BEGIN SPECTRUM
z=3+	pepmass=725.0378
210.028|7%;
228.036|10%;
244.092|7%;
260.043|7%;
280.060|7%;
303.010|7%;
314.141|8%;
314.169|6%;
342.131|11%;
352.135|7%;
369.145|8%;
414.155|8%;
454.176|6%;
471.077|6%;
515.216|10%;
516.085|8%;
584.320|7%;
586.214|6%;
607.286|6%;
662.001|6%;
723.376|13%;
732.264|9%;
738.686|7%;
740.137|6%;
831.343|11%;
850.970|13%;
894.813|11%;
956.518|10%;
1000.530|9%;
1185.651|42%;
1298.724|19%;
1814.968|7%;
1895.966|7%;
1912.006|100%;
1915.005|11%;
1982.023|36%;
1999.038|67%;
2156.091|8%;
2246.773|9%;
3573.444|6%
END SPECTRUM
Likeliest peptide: SSSPDSNTVIPVEELRDISK (0.90)
Mods: none; Elemental formula: C91H153N25O36; Calculated mass: 2172.0910 Da; Intensity explained: 54%; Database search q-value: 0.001; Protein match: Protein SLF1 (SLF1, Q12034); Taxon: Saccharomyces cerevisiae; Residues the ladder does not order: D5-V9, P11-K20
Identified fragments: b_3-18 (244.09) | y_10-18^2 (584.32) | y_17^2 (956.52) | y_10 (1185.65) | y_11 (1298.72) | y_16 (1814.97) | y_17 (1912.01) | y_18-17 (1982.02) | y_18 (1999.04)

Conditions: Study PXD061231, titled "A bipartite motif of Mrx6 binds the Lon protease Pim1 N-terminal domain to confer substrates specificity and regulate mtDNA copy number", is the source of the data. The sample was sourced from Saccharomyces cerevisiae. The sample: material: mitochondria. Digestion of the proteins employed trypsin. The instrument used was impact II. The peak lists were processed by MaxQuant, which moves fragments of known charge to their 1+ m/z.